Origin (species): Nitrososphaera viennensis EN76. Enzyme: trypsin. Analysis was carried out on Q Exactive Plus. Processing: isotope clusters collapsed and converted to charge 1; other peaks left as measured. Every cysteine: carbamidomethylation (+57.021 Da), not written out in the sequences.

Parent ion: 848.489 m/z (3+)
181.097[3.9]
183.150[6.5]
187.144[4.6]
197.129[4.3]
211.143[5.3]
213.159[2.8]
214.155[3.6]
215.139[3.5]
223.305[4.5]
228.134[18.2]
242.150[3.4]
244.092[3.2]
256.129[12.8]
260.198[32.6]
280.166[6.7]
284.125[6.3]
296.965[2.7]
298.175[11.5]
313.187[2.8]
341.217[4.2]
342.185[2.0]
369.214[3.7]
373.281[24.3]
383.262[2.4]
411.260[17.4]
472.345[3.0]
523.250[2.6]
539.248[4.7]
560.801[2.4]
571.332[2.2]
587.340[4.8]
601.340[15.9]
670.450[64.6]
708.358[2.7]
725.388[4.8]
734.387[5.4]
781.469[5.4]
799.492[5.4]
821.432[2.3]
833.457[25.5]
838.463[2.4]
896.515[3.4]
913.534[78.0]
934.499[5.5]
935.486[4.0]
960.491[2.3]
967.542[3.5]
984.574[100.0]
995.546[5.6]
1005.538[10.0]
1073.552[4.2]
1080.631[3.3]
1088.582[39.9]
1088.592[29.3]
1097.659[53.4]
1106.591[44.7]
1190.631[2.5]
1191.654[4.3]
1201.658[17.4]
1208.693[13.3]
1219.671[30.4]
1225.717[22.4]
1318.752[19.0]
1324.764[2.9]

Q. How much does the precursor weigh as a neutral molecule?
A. It comes to 2542.445 Da, via (m/z − 1.00728) × 3.

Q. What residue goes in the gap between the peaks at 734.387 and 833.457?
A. The spacing of 99.070 matches valine (V), whose residue mass is 99.068.

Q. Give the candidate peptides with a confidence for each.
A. KPLMTYVTATLVQLANEPTVIIK, probability 99%

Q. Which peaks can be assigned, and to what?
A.
m/z 183.150: int PL-CO
m/z 187.144: y3++
m/z 197.129: int TL-H2O
m/z 211.143: int PL
m/z 213.159: int LV
m/z 214.155: int QL-CO
m/z 215.139: int TL
m/z 228.134: int VQ
m/z 242.150: int QL
m/z 244.092: int NE
m/z 260.198: y2+
m/z 280.166: int PTV-H2O
m/z 298.175: int PTV
m/z 313.187: int QLA
m/z 341.217: int LVQ
m/z 342.185: int PLM
m/z 373.281: y3+
m/z 411.260: int PTVI
m/z 472.345: y4+
m/z 571.332: b5+
m/z 601.340: b11-H2O++
m/z 670.450: y6+
m/z 734.387: b6+
m/z 781.469: y7-H2O+
m/z 799.492: y7+
m/z 833.457: b7+
m/z 896.515: y8-NH3+
m/z 913.534: y8+
m/z 934.499: b8+
m/z 967.542: y9-NH3+
m/z 984.574: y9+
m/z 1005.538: b9+
m/z 1080.631: y10-NH3+
m/z 1088.582: b10-H2O+
m/z 1097.659: y10+
m/z 1106.591: b10+
m/z 1201.658: b11-H2O+
m/z 1208.693: y11-NH3+
m/z 1219.671: b11+
m/z 1225.717: y11+
m/z 1318.752: b12+
m/z 1324.764: y12+

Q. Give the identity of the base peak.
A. The annotation at m/z 984.574 is y9+, which stands for the last 9 residues (ANEPTVIIK), charge 1+.